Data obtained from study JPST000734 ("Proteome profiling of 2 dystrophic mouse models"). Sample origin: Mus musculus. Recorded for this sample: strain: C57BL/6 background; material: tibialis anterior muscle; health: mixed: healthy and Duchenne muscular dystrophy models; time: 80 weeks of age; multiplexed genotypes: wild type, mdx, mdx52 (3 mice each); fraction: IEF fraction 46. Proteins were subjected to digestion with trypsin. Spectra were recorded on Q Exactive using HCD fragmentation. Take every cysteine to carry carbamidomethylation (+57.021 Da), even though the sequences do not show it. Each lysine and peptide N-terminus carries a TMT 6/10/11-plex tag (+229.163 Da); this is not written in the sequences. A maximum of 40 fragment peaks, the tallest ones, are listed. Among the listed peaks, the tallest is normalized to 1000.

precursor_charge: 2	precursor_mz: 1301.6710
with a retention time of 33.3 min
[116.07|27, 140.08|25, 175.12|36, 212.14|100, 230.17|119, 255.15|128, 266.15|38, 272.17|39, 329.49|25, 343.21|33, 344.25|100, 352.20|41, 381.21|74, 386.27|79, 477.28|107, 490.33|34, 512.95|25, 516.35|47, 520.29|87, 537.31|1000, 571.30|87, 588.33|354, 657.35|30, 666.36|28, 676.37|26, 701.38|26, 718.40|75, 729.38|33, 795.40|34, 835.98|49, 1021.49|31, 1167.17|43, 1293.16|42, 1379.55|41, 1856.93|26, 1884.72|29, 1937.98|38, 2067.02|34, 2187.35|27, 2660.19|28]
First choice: RSDSAPPSPVSATVPEEEPPAPR [0.90]
Modified residues: only the fixed ones
Monoisotopic mass: 2601.3237 Da
Precursor mass error: +1.4 ppm
Backbone bonds with an ion: 10 of 22
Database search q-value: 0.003
Protein: Junctophilin-2 (Jph2, Q9ET78)
Protein positions: 590-612
Protein's organism: Mus musculus
Precursor neutral mass: 2601.327 Da
Residues the ladder does not order: S2-D3, S4-A5, P6-V14, P15-E16
Fragment matches:
[116.07|27 <?>, 140.08|25 <?>, 175.12|36 <y1>, 212.14|100 <?>, 230.17|119 <intact tag>, 255.15|128 <y2-17>, 266.15|38 <int APP>, 272.17|39 <y2>, 329.49|25 <?>, 343.21|33 <y3>, 344.25|100 <?>, 352.20|41 <?>, 381.21|74 <int PSPV>, 386.27|79 <b1>, 477.28|107 <?>, 490.33|34 <?>, 512.95|25 <?>, 516.35|47 <?>, 520.29|87 <y5-17>, 537.31|1000 <y5>, 571.30|87 <b3-17>, 588.33|354 <b3>, 657.35|30 <b4-18>, 666.36|28 <y6>, 676.37|26 <?>, 701.38|26 <?>, 718.40|75 <?>, 729.38|33 <b5-17>, 795.40|34 <y7>, 835.98|49 <?>, 1021.49|31 <y9>, 1167.17|43 <?>, 1293.16|42 <precursor-17^2>, 1379.55|41 <?>, 1856.93|26 <y18>, 1884.72|29 <?>, 1937.98|38 <?>, 2067.02|34 <?>, 2187.35|27 <?>, 2660.19|28 <?>]